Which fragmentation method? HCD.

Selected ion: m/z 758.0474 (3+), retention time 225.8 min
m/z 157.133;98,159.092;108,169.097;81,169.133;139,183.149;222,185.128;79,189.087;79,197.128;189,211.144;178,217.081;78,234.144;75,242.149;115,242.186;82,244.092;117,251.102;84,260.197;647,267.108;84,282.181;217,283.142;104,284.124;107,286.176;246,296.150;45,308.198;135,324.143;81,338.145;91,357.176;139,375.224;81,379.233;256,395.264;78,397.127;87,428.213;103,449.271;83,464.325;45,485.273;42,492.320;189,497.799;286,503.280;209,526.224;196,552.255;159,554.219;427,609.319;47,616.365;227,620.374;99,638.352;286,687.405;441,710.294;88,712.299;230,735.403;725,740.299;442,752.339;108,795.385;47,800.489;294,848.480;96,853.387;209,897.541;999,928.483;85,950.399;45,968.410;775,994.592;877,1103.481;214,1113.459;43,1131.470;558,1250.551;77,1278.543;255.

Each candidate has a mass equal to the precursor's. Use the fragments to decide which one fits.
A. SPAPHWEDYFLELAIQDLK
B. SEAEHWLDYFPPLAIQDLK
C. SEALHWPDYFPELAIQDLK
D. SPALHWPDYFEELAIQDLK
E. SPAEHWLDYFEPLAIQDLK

Which one? B, SEAEHWLDYFPPLAIQDLK. Matching the b and y ions to the spectrum gives 6 for A, 18 for B, 7 for C, 6 for D and 8 for E.

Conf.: high, 99%
Interpreted peaks:
157.133  int. LA-CO
159.092  immonium W
183.149  int. PL-CO
185.128  int. LA
189.087  a(2)
211.144  int. PL
217.081  b(2)
242.149  int. IQ
242.186  y(2)-H2O
244.092  int. QD
260.197  y(2)
267.108  int. EH
282.181  int. PLA
296.150  int. HW-CO
308.198  int. PPL
324.143  int. HW
338.145  int. AEH
357.176  int. IQD
375.224  y(3)
379.233  int. PPLA
395.264  int. PLAI
428.213  int. AIQD
449.271  y(8)++
485.273  y(4)-H2O
492.320  int. PPLAI
497.799  y(9)++
503.280  y(4)
526.224  a(5)
552.255  int. HWLD
554.219  b(5)
616.365  y(5)
620.374  int. PPLAIQ
638.352  int. PLAIQD
687.405  y(6)
712.299  a(6)
740.299  b(6)
800.489  y(7)
853.387  b(7)
897.541  y(8)
928.483  y(15)++
950.399  b(8)-H2O
968.410  b(8)
994.592  y(9)
1103.481  a(9)
1113.459  b(9)-H2O
1131.470  b(9)
1250.551  a(10)
1278.543  b(10)